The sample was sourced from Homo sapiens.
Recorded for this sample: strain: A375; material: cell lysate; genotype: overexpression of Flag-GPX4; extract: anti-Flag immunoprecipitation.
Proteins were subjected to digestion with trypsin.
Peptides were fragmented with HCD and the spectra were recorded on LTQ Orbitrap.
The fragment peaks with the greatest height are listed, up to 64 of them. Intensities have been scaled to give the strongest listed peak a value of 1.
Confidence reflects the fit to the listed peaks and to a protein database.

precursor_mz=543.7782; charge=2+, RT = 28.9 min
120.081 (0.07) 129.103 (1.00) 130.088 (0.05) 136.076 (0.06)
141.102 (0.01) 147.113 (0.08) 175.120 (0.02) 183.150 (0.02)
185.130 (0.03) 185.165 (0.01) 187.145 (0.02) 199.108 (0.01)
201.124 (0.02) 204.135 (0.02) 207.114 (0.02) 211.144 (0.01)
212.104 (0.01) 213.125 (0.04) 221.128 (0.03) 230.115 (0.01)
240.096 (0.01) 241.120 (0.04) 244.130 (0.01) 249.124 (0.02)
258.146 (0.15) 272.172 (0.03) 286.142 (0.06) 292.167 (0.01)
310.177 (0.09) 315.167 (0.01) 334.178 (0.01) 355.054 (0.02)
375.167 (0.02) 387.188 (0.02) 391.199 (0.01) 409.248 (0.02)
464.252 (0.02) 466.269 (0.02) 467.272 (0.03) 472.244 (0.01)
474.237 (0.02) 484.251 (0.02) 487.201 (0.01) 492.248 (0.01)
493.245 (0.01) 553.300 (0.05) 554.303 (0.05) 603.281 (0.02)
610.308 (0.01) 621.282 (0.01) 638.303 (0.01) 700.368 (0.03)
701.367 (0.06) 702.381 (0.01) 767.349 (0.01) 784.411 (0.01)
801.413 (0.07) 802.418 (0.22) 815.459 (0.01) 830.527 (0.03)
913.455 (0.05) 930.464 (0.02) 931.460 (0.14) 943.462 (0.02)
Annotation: {"147.113": "y1 +K", "310.177": "y2 +Y", "409.248": "y3 +V", "466.269": "y4 +G", "553.300": "y5 +S", "700.368": "y6 +F", "801.413": "y7 +T", "930.464": "y8 +E", "286.142": "b2 +[Carbamidomethyl]-VE", "387.188": "b3 +T", "621.282": "b5 +FS", "130.088": "y1-NH3", "292.167": "y2-H2O", "603.281": "b5-H2O", "129.103": "a1", "258.146": "a2", "221.128": "int TF-CO", "244.130": "int SGV", "249.124": "int TF", "391.199": "int FSGV", "120.081": "imm. F", "136.076": "imm. Y"}
Peptide call: [Carbamidomethyl]-VETFSGVYK
Posterior probability: 90%
Mods: carbamidomethylation on the N-terminus
Elemental formula: C50H75N11O16
Calculated mass: 1085.5393 Da
Precursor mass error: +2.3 ppm
Intensity explained: 62%
Cleavages seen: 8 of 8
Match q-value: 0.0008
Measured neutral mass: 1085.542 Da